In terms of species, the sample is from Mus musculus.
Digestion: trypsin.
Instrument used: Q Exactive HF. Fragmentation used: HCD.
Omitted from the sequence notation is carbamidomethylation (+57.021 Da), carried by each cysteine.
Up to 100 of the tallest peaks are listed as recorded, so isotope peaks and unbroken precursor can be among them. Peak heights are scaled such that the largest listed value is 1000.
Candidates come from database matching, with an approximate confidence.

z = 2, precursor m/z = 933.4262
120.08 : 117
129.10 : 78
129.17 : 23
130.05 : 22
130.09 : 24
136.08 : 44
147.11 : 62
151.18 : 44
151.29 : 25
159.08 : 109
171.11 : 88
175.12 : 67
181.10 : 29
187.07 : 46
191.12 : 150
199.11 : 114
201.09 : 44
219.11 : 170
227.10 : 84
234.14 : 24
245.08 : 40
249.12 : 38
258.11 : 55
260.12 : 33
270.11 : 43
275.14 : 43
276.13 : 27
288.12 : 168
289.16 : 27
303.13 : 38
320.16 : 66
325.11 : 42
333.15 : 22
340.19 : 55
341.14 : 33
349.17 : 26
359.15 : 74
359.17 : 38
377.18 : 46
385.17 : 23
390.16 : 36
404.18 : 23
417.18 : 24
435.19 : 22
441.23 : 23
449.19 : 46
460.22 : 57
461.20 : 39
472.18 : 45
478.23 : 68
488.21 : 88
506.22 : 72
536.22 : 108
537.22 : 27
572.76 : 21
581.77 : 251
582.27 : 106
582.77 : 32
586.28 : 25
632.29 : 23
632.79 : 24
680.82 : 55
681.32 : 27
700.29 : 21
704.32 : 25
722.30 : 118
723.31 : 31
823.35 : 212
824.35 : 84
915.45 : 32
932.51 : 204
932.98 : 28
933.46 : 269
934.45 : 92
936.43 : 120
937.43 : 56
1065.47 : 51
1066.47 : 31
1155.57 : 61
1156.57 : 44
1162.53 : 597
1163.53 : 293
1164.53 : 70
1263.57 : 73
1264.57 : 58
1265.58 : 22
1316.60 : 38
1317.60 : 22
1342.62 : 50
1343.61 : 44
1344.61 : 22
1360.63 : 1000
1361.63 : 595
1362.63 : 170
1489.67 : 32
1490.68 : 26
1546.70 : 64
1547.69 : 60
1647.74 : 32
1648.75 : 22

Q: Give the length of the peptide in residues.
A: Length: 17 residues.

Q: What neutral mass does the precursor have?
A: Using (m/z − 1.00728) × 2, the mass is 1864.838 Da.

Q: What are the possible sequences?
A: {"AFTGEPTPEITWSCGGR": 0.99}

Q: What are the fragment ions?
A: 175.12: y1 | 289.16: y3 | 449.19: y4 | 536.22: y5 | 722.30: y6 | 823.35: y7 | 936.43: y8 | 1065.47: y9 | 1162.53: y10 | 581.77: y10²⁺ | 1263.57: y11 | 632.29: y11²⁺ | 1360.63: y12 | 680.82: y12²⁺ | 1489.67: y13 | 1546.70: y14 | 1647.74: y15 | 219.11: b2 | 320.16: b3 | 377.18: b4 | 506.22: b5 | 704.32: b7 | 572.76: y10-H2O²⁺ | 1342.62: y12-H2O | 359.17: b4-H2O | 488.21: b5-H2O | 191.12: a2 | 478.23: a5 | 159.08: internal TG | 171.11: internal PT-CO | 181.10: internal PT-H2O | 187.07: internal GE | 199.11: internal PT | 227.10: internal EP | 249.12: internal FT | 270.11: internal TGE-H2O | 288.12: internal TGE | 340.19: internal PEI | 385.17: internal TGEP | 435.19: internal FTGE | 441.23: internal TPEI | 120.08: imm F | 537.22: y5 13C | 582.27: y10²⁺ 13C | 582.77: y10²⁺ 13C2 | 632.79: y11²⁺ 13C | 681.32: y12²⁺ 13C | 723.31: y6 13C | 824.35: y7 13C | 937.43: y8 13C | 1066.47: y9 13C | 1163.53: y10 13C | 1164.53: y10 13C2 | 1264.57: y11 13C | 1265.58: y11 13C2 | 1343.61: y12-H2O 13C | 1344.61: y12-H2O 13C2 | 1361.63: y12 13C | 1362.63: y12 13C2 | 1490.68: y13 13C | 1547.69: y14 13C | 1648.75: y15 13C